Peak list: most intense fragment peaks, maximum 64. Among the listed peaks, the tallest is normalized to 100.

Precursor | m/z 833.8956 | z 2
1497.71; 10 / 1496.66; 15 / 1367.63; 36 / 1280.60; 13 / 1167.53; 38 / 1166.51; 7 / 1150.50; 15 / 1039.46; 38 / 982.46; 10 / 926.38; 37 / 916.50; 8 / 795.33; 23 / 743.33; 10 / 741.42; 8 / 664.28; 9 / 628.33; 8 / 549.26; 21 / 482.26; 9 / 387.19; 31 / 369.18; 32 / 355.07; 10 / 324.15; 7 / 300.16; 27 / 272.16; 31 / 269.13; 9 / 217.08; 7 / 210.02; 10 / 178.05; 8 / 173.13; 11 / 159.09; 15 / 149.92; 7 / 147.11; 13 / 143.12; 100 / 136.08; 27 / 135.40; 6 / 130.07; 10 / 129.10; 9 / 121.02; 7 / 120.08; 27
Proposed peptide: (cam)-IESIQLMMDSETGR
Match probability: 75%
Runners-up: IE(cam)SIQLMMDSETGR [5%]
Protein: RNA-binding protein 39 (RBM39, Q14498) | Position in protein: 276-289 | Taxon: Homo sapiens | Neutral mass: 1665.777 Da
Peaks accounted for for the first candidate:
1497.71; 10 ? / 1496.66; 15 y13 / 1367.63; 36 y12 / 1280.60; 13 y11 / 1167.53; 38 y10 / 1166.51; 7 ? / 1150.50; 15 y10-NH3 / 1039.46; 38 y9 / 982.46; 10 ? / 926.38; 37 y8 / 916.50; 8 ? / 795.33; 23 y7 / 743.33; 10 ? / 741.42; 8 b6 / 664.28; 9 y6 / 628.33; 8 b5 / 549.26; 21 y5 / 482.26; 9 b4-H2O / 387.19; 31 b3 / 369.18; 32 b3-H2O / 355.07; 10 ? / 324.15; 7 ? / 300.16; 27 b2 / 272.16; 31 a2 / 269.13; 9 ? / 217.08; 7 internal ES / 210.02; 10 ? / 178.05; 8 ? / 173.13; 11 ? / 159.09; 15 ? / 149.92; 7 ? / 147.11; 13 ? / 143.12; 100 a1 / 136.08; 27 ? / 135.40; 6 ? / 130.07; 10 ? / 129.10; 9 ? / 121.02; 7 ? / 120.08; 27 ?

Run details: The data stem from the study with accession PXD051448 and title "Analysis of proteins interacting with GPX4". Species sampled: Homo sapiens. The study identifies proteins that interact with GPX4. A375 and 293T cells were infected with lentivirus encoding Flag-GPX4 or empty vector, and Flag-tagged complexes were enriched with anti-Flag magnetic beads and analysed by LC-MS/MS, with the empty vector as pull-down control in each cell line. Cells lysed in NP40 buffer with protease/phosphatase inhibitors; 250 µg lysate incubated with anti-Flag magnetic beads, washed, bound proteins resolved by SDS-PAGE; LC-MS/MS on LTQ Orbitrap. Experimental condition: strain: A375; material: cell lysate; genotype: empty vector; extract: anti-Flag immunoprecipitation. Protein digestion was performed with trypsin. Mass spectrometer LTQ Orbitrap, fragmentation HCD.